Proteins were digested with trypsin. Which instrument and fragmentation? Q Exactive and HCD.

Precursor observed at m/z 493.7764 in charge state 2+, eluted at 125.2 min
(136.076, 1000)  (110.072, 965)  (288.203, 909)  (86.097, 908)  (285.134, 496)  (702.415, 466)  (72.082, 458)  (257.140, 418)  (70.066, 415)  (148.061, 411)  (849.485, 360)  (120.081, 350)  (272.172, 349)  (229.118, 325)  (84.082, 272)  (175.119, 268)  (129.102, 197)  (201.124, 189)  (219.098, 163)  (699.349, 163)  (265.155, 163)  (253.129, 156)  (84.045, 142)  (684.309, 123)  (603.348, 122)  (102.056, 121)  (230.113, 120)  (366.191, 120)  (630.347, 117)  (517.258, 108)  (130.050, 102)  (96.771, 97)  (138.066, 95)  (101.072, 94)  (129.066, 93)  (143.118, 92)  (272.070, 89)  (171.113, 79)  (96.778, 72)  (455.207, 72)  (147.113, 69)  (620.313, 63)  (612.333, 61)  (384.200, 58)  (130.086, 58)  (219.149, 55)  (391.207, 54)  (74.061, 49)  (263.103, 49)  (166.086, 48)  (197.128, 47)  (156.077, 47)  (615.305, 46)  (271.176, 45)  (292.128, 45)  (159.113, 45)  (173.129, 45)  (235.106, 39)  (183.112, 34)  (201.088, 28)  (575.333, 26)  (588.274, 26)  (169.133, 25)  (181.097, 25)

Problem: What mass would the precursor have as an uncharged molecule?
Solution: 985.538 Da, which is the difference m/z − 1.00728 multiplied by 2.

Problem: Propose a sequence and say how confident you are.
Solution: HFVSLEVR [fairly high]

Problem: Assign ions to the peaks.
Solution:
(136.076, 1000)[?]  (110.072, 965)[Imm-H]  (288.203, 909)[?]  (86.097, 908)[Imm-L/I]  (285.134, 496)[b2]  (702.415, 466)[y6]  (72.082, 458)[Imm-V]  (257.140, 418)[a2]  (70.066, 415)[?]  (148.061, 411)[?]  (849.485, 360)[y7]  (120.081, 350)[Imm-F]  (272.172, 349)[?]  (229.118, 325)[int(EV)]  (84.082, 272)[?]  (175.119, 268)[y1]  (129.102, 197)[?]  (201.124, 189)[int(SL)]  (219.098, 163)[?]  (699.349, 163)[?]  (265.155, 163)[?]  (253.129, 156)[?]  (84.045, 142)[Imm-E-H2O]  (684.309, 123)[?]  (603.348, 122)[y5]  (102.056, 121)[Imm-E]  (230.113, 120)[?]  (366.191, 120)[b3-H2O]  (630.347, 117)[?]  (517.258, 108)[?]  (130.050, 102)[?]  (96.771, 97)[?]  (138.066, 95)[?]  (101.072, 94)[?]  (129.066, 93)[?]  (143.118, 92)[?]  (272.070, 89)[?]  (171.113, 79)[?]  (96.778, 72)[?]  (455.207, 72)[?]  (147.113, 69)[?]  (620.313, 63)[?]  (612.333, 61)[?]  (384.200, 58)[b3]  (130.086, 58)[?]  (219.149, 55)[?]  (391.207, 54)[?]  (74.061, 49)[?]  (263.103, 49)[?]  (166.086, 48)[?]  (197.128, 47)[?]  (156.077, 47)[?]  (615.305, 46)[?]  (271.176, 45)[?]  (292.128, 45)[?]  (159.113, 45)[?]  (173.129, 45)[int(SL-CO)]  (235.106, 39)[?]  (183.112, 34)[int(SL-H2O)]  (201.088, 28)[?]  (575.333, 26)[?]  (588.274, 26)[?]  (169.133, 25)[?]  (181.097, 25)[?]

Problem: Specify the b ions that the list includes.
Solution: b2 and b3.

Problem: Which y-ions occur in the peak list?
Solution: y1, y5, y6 and y7.